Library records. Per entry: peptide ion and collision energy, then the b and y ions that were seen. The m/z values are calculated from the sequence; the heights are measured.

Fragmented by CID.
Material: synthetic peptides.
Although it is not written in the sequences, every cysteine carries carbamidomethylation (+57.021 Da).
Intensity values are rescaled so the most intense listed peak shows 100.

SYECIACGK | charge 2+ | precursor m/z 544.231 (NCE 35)
1) 837.359[100.00] [y(7)]
2) 708.317[55.27] [y(6)]
3) 435.202[52.88] [y(4)]
4) 364.165[43.38] [y(3)]
5) 251.103[33.42] [b(2)]
6) 419.183[31.01] [y(7)++]
7) 724.297[20.28] [b(6)]
8) 653.260[17.33] [b(5)]
9) 380.145[15.47] [b(3)]
10) 884.328[13.72] [b(7)]
11) 204.134[9.27] [y(2)]
12) 500.715[6.56] [y(8)++]
13) 548.286[4.86] [y(5)]
14) 941.349[2.29] [b(8)]
15) 218.105[0.14] [y(4)++]
16) 354.662[0.11] [y(6)++]

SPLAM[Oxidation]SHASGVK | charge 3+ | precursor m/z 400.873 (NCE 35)
1) 508.763[100.00] [y(10)++]
2) 452.221[68.19] [y(9)++]
3) 557.290[23.38] [y(11)++]
4) 185.092[16.72] [b(2)]
5) 416.703[13.62] [y(8)++]
6) 298.176[9.70] [b(3)]
7) 343.185[5.89] [y(7)++]
8) 461.272[5.87] [y(5)]
9) 527.753[4.82] [b(11)++]
10) 147.113[4.67] [y(1)]
11) 390.235[4.66] [y(4)]
12) 478.219[4.36] [b(10)++]
13) 369.213[4.35] [b(4)]
14) 370.673[3.80] [b(7)++]
15) 516.249[3.68] [b(5)]
16) 685.363[2.66] [y(7)]
17) 603.281[1.82] [b(6)]
18) 246.181[1.49] [y(2)]
19) 303.203[1.28] [y(3)]
20) 598.331[1.16] [y(6)]
21) 152.105[0.95] [y(3)++]
22) 231.140[0.54] [y(5)++]
23) 832.398[0.47] [y(8)]
24) 955.430[0.40] [b(10)]
25) 740.340[0.29] [b(7)]
26) 898.409[0.22] [b(9)]
27) 903.435[0.20] [y(9)]
28) 406.192[0.11] [b(8)++]
29) 811.377[0.04] [b(8)]

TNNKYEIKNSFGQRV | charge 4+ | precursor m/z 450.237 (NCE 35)
1) 459.267[100.00] [y(4)]
2) 432.217[77.25] [b(7)++]
3) 528.283[69.09] [y(13)+++]
4) 566.297[41.28] [y(14)+++]
5) 524.799[20.61] [y(9)++]
6) 596.801[19.43] [b(10)++]
7) 589.320[16.26] [y(10)++]
8) 560.953[14.50] [b(14)+++]
9) 402.246[12.74] [y(3)]
10) 670.336[9.80] [b(11)++]
11) 670.852[9.80] [y(11)++]
12) 216.098[6.70] [b(2)]
13) 375.674[6.57] [b(6)++]
14) 230.137[5.63] [y(4)++]
15) 496.264[5.45] [b(8)++]
16) 606.336[5.11] [y(5)]
17) 553.285[4.77] [b(9)++]
18) 466.233[3.70] [b(12)+++]
19) 468.257[3.61] [y(8)++]
20) 490.268[3.56] [y(12)+++]
21) 274.187[3.36] [y(2)]
22) 303.672[2.67] [y(5)++]
23) 311.153[2.63] [b(5)++]
24) 750.342[2.37] [b(6)]
25) 398.203[2.37] [b(10)+++]
26) 863.426[2.02] [b(7)]
27) 393.216[1.95] [y(10)+++]
28) 508.920[1.62] [b(13)+++]
29) 621.299[1.60] [b(5)]
30) 404.209[1.55] [y(7)++]
31) 330.141[1.45] [b(3)]
32) 458.236[1.28] [b(4)]
33) 347.188[1.21] [y(6)++]
34) 350.201[1.19] [y(9)+++]
35) 201.627[1.17] [y(3)++]
36) 807.411[1.12] [y(7)]
37) 698.846[0.95] [b(12)++]
38) 229.622[0.87] [b(4)++]
39) 734.899[0.71] [y(12)++]
40) 331.178[0.61] [b(8)+++]
41) 693.368[0.52] [y(6)]
42) 369.193[0.44] [b(9)+++]
43) 935.506[0.11] [y(8)]
44) 991.521[0.06] [b(8)]

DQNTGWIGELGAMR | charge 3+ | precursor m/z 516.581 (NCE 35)
1) 434.218[100.00] [y(4)]
2) 733.366[17.75] [y(7)]
3) 547.302[16.05] [y(5)]
4) 377.197[14.34] [y(3)]
5) 367.187[11.28] [y(7)++]
6) 676.345[10.74] [y(6)]
7) 423.729[9.87] [y(8)++]
8) 274.155[8.87] [y(5)++]
9) 306.159[7.23] [y(2)]
10) 702.284[6.56] [b(6)]
11) 459.183[5.13] [b(4)]
12) 338.676[2.62] [y(6)++]
13) 595.803[2.33] [y(11)++]
14) 652.824[2.15] [y(12)++]
15) 1001.432[2.12] [b(9)]
16) 815.368[1.95] [b(7)]
17) 175.119[1.88] [y(1)]
18) 716.854[1.86] [y(13)++]
19) 244.093[1.24] [b(2)]
20) 358.136[1.19] [b(3)]
21) 872.390[0.98] [b(8)]
22) 189.102[0.88] [y(3)++]
23) 545.279[0.73] [y(10)++]
24) 846.450[0.59] [y(8)]
25) 217.613[0.47] [y(4)++]
26) 516.205[0.05] [b(5)]
27) 1114.516[0.04] [b(10)]

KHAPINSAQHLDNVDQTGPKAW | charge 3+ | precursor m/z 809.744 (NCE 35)
1) 1046.016[100.00] [y(19)++]
2) 1081.535[65.09] [y(20)++]
3) 1150.064[37.23] [y(21)++]
4) 963.974[15.71] [b(18)++]
5) 1230.575[11.68] [y(11)]
6) 820.911[10.08] [b(15)++]
7) 1115.548[9.43] [y(10)]
8) 902.437[9.17] [y(8)]
9) 884.940[8.49] [b(16)++]
10) 935.464[7.99] [b(17)++]
11) 763.397[7.09] [b(14)++]
12) 787.410[7.03] [y(7)]
13) 599.328[6.70] [b(11)++]
14) 656.841[6.03] [b(12)++]
15) 542.786[5.57] [b(10)++]
16) 1076.548[5.14] [b(20)++]
17) 947.506[5.01] [b(9)]
18) 558.278[4.97] [y(10)++]
19) 558.303[4.97] [y(5)]
20) 740.863[4.96] [y(13)++]
21) 1343.659[4.75] [y(12)]
22) 337.198[4.25] [b(3)]
23) 659.351[4.09] [y(6)]
24) 940.948[3.59] [y(17)++]
25) 501.256[3.03] [y(9)++]
26) 501.282[3.03] [y(4)]
27) 819.447[2.86] [b(8)]
28) 1012.501[2.64] [b(19)++]
29) 748.410[2.63] [b(7)]
30) 1001.505[2.56] [y(9)]
31) 883.926[2.33] [y(16)++]
32) 713.863[2.03] [b(13)++]
33) 266.161[1.94] [b(2)]
34) 1480.718[1.92] [y(13)]
35) 1084.565[1.47] [b(10)]
36) 840.410[1.35] [y(15)++]
37) 997.490[1.34] [y(18)++]
38) 276.134[1.05] [y(2)]
39) 661.378[0.94] [b(6)]
40) 672.333[0.92] [y(12)++]
41) 547.335[0.81] [b(5)]
42) 474.257[0.62] [b(9)++]
43) 1112.067[0.46] [b(21)++]
44) 404.229[0.43] [y(3)]
45) 1312.676[0.35] [b(12)]
46) 1608.776[0.29] [y(14)]
47) 1197.649[0.27] [b(11)]
48) 410.227[0.26] [b(8)++]
49) 1640.814[0.17] [b(15)]
50) 1679.814[0.15] [y(15)]
51) 1766.846[0.12] [y(16)]
52) 251.145[0.11] [y(4)++]
53) 434.251[0.10] [b(4)]
54) 274.171[0.09] [b(5)++]
55) 330.179[0.08] [y(6)++]
56) 394.208[0.08] [y(7)++]
57) 451.722[0.08] [y(8)++]
58) 331.193[0.06] [b(6)++]
59) 1768.873[0.03] [b(16)]
60) 1926.942[0.03] [b(18)]
61) 1880.889[0.03] [y(17)]
62) 1525.787[0.03] [b(14)]
63) 1993.973[0.02] [y(18)]
64) 1426.719[0.01] [b(13)]
65) 279.655[0.01] [y(5)++]

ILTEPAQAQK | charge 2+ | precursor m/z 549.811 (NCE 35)
1) 872.447[100.00] [y(8)]
2) 642.357[73.63] [y(6)]
3) 436.727[26.78] [y(8)++]
4) 227.175[23.52] [b(2)]
5) 457.266[21.20] [b(4)]
6) 771.400[18.86] [y(7)]
7) 328.223[9.91] [b(3)]
8) 493.269[8.80] [y(9)++]
9) 321.682[5.73] [y(6)++]
10) 346.208[5.18] [y(3)]
11) 952.510[5.04] [b(9)]
12) 753.414[4.38] [b(7)]
13) 474.267[2.13] [y(4)]
14) 625.356[2.03] [b(6)]
15) 985.531[1.78] [y(9)]
16) 824.451[1.50] [b(8)]
17) 275.171[0.69] [y(2)]
18) 386.203[0.34] [y(7)++]
19) 545.304[0.21] [y(5)]
20) 273.156[0.02] [y(5)++]

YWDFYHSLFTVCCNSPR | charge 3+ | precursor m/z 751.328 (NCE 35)
1) 793.308[100.00] [y(6)]
2) 633.277[36.30] [y(5)]
3) 892.376[24.68] [y(7)]
4) 730.338[22.57] [b(11)++]
5) 993.424[20.53] [y(8)]
6) 397.158[20.02] [y(6)++]
7) 680.803[18.91] [b(10)++]
8) 990.906[17.30] [b(15)++]
9) 350.150[14.93] [b(2)]
10) 1259.552[13.75] [b(9)]
11) 739.337[13.68] [y(12)++]
12) 894.403[12.81] [y(14)++]
13) 473.247[12.03] [y(4)]
14) 1112.484[11.40] [b(8)]
15) 446.692[11.35] [y(7)++]
16) 570.750[8.96] [y(9)++]
17) 630.280[8.74] [b(9)++]
18) 272.172[8.36] [y(2)]
19) 359.204[7.98] [y(3)]
20) 497.216[7.93] [y(8)++]
21) 1044.956[7.90] [y(16)++]
22) 947.390[7.82] [b(14)++]
23) 810.353[7.44] [b(12)++]
24) 1360.600[6.99] [b(10)]
25) 465.177[6.37] [b(3)]
26) 1459.668[6.32] [b(11)]
27) 820.869[5.86] [y(13)++]
28) 556.745[5.13] [b(8)++]
29) 1140.492[4.92] [y(9)]
30) 912.367[4.27] [b(6)]
31) 890.368[3.95] [b(13)++]
32) 775.309[3.70] [b(5)]
33) 612.245[2.68] [b(4)]
34) 999.400[1.86] [b(7)]
35) 670.808[1.83] [y(11)++]
36) 317.142[1.33] [y(5)++]
37) 1619.699[1.21] [b(12)]
38) 1039.432[1.00] [b(16)++]
39) 500.203[0.88] [b(7)++]
40) 1253.577[0.76] [y(10)]
41) 1340.609[0.59] [y(11)]
42) 237.127[0.35] [y(4)++]
43) 627.292[0.33] [y(10)++]

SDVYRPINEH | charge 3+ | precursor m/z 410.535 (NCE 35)
1) 514.270[100.00] [y(8)++]
2) 464.735[51.95] [y(7)++]
3) 465.198[51.95] [b(4)]
4) 203.066[10.75] [b(2)]
5) 383.204[9.56] [y(6)++]
6) 302.135[6.48] [b(3)]
7) 571.783[4.10] [y(9)++]
8) 156.077[3.15] [y(1)]
9) 399.162[2.86] [y(3)]
10) 609.299[2.33] [y(5)]
11) 305.153[1.68] [y(5)++]
12) 311.153[1.30] [b(5)++]
13) 621.299[0.59] [b(5)]
14) 359.680[0.36] [b(6)++]
15) 512.246[0.28] [y(4)]
16) 285.119[0.27] [y(2)]
17) 473.243[0.20] [b(8)++]
18) 416.222[0.17] [b(7)++]
19) 765.400[0.05] [y(6)]
20) 200.085[0.03] [y(3)++]
21) 718.352[0.03] [b(6)]
22) 143.063[0.03] [y(2)++]
23) 928.464[0.01] [y(7)]

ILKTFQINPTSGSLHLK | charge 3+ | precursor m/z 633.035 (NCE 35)
1) 470.267[100.00] [y(9)++]
2) 939.526[88.18] [y(9)]
3) 741.425[55.03] [y(7)]
4) 958.572[47.19] [b(8)]
5) 527.288[46.31] [y(10)++]
6) 835.965[44.34] [y(15)++]
7) 844.529[37.57] [b(7)]
8) 731.445[27.39] [b(6)]
9) 654.393[26.17] [y(6)]
10) 771.917[21.34] [y(14)++]
11) 622.356[20.79] [b(11)++]
12) 479.790[19.95] [b(8)++]
13) 842.473[18.97] [y(8)]
14) 892.507[17.49] [y(16)++]
15) 578.840[14.92] [b(10)++]
16) 597.372[13.98] [y(5)]
17) 819.454[13.94] [b(15)++]
18) 603.386[13.53] [b(5)]
19) 583.830[12.54] [y(11)++]
20) 1053.569[11.69] [y(10)]
21) 721.394[11.28] [y(13)++]
22) 875.996[10.74] [b(16)++]
23) 199.132[10.12] [y(3)++]
24) 227.175[8.54] [b(2)]
25) 510.340[8.23] [y(4)]
26) 528.316[7.86] [b(9)++]
27) 422.768[7.13] [b(7)++]
28) 750.925[7.10] [b(14)++]
29) 397.256[6.37] [y(3)]
30) 694.383[6.34] [b(13)++]
31) 456.318[6.30] [b(4)]
32) 647.859[6.24] [y(12)++]
33) 260.197[4.74] [y(2)]
34) 355.270[4.64] [b(3)]
35) 371.216[3.85] [y(7)++]
36) 366.226[3.10] [b(6)++]
37) 421.740[2.38] [y(8)++]
38) 327.700[2.01] [y(6)++]
39) 1156.672[1.32] [b(10)]
40) 1166.653[1.31] [y(11)]
41) 1055.625[0.89] [b(9)]
42) 302.197[0.70] [b(5)++]
43) 299.190[0.41] [y(5)++]
44) 1500.842[0.30] [b(14)]
45) 1243.704[0.22] [b(11)]
46) 1387.758[0.12] [b(13)]
47) 1441.780[0.06] [y(13)]

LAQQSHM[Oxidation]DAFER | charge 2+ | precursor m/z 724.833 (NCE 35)
1) 522.267[100.00] [y(4)]
2) 1008.420[70.51] [y(8)]
3) 921.388[53.61] [y(7)]
4) 927.399[49.76] [b(8)]
5) 668.291[44.26] [y(11)++]
6) 637.294[44.09] [y(5)]
7) 784.329[34.86] [y(6)]
8) 1136.479[25.78] [y(9)]
9) 665.337[24.22] [b(6)]
10) 632.772[22.60] [y(10)++]
11) 451.230[20.74] [y(3)]
12) 528.278[19.82] [b(5)]
13) 1274.547[18.48] [b(11)]
14) 998.436[14.01] [b(9)]
15) 812.372[12.77] [b(7)]
16) 313.187[9.57] [b(3)]
17) 441.246[9.53] [b(4)]
18) 304.162[9.39] [y(2)]
19) 1145.504[8.36] [b(10)]
20) 568.743[8.06] [y(9)++]
21) 461.198[5.18] [y(7)++]
22) 504.714[3.42] [y(8)++]
23) 1264.537[2.76] [y(10)]
24) 464.203[2.27] [b(8)++]
25) 499.722[0.21] [b(9)++]
26) 573.256[0.18] [b(10)++]

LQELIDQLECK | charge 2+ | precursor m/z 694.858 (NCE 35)
1) 1147.566[100.00] [y(9)]
2) 792.356[99.41] [y(6)]
3) 905.440[54.98] [y(7)]
4) 677.329[53.27] [y(5)]
5) 1018.524[40.82] [y(8)]
6) 597.361[30.57] [b(5)]
7) 953.530[24.13] [b(8)]
8) 484.277[23.80] [b(4)]
9) 371.193[23.35] [b(3)]
10) 242.150[21.44] [b(2)]
11) 1082.573[20.61] [b(9)]
12) 549.270[20.43] [y(4)]
13) 436.186[17.98] [y(3)]
14) 307.143[17.46] [y(2)]
15) 712.388[12.85] [b(6)]
16) 840.446[11.27] [b(7)]
17) 1242.604[11.05] [b(10)]
18) 638.316[8.61] [y(10)++]
19) 574.287[2.04] [y(9)++]
20) 453.223[1.00] [y(7)++]
21) 1275.625[0.35] [y(10)]
22) 339.168[0.28] [y(5)++]

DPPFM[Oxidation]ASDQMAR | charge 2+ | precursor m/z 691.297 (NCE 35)
1) 633.784[100.00] [y(11)++]
2) 585.258[73.44] [y(10)++]
3) 1169.508[30.59] [y(10)]
4) 778.351[24.32] [y(7)]
5) 925.387[17.68] [y(8)]
6) 707.314[16.66] [y(6)]
7) 505.255[11.19] [y(4)]
8) 675.281[10.07] [b(6)]
9) 604.244[9.95] [b(5)]
10) 1072.455[9.76] [y(9)]
11) 457.208[8.18] [b(4)]
12) 620.282[7.46] [y(5)]
13) 877.340[6.91] [b(8)]
14) 1207.476[4.48] [b(11)]
15) 377.197[3.90] [y(3)]
16) 762.313[3.84] [b(7)]
17) 310.140[3.01] [b(3)]
18) 1136.439[2.97] [b(10)]
19) 1005.398[2.80] [b(9)]
20) 246.156[2.23] [y(2)]
21) 213.087[1.95] [b(2)]
22) 463.197[1.76] [y(8)++]
23) 536.731[1.67] [y(9)++]
24) 354.161[0.31] [y(6)++]
25) 1266.561[0.06] [y(11)]

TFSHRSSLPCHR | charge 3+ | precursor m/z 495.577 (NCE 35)
1) 618.804[100.00] [y(10)++]
2) 569.261[26.90] [y(4)]
3) 458.735[25.59] [b(8)++]
4) 575.288[14.20] [y(9)++]
5) 285.134[11.98] [y(4)++]
6) 249.123[5.71] [b(2)]
7) 402.193[4.94] [b(7)++]
8) 692.339[4.21] [y(11)++]
9) 916.464[3.78] [b(8)]
10) 655.807[3.72] [b(11)++]
11) 506.759[3.61] [y(8)++]
12) 507.262[3.61] [b(9)++]
13) 472.209[3.60] [y(3)]
14) 175.119[2.12] [y(1)]
15) 629.315[1.72] [b(5)]
16) 312.178[1.49] [y(2)]
17) 428.708[1.42] [y(7)++]
18) 358.677[1.33] [b(6)++]
19) 682.345[1.28] [y(5)]
20) 803.379[1.15] [b(7)]
21) 336.155[1.06] [b(3)]
22) 341.676[1.03] [y(5)++]
23) 315.161[0.92] [b(5)++]
24) 769.377[0.89] [y(6)]
25) 587.277[0.87] [b(10)++]
26) 385.192[0.74] [y(6)++]
27) 856.409[0.63] [y(7)]
28) 716.347[0.25] [b(6)]
29) 237.111[0.21] [b(4)++]
30) 236.608[0.15] [y(3)++]
31) 156.593[0.14] [y(2)++]
32) 1173.547[0.09] [b(10)]
33) 1012.510[0.04] [y(8)]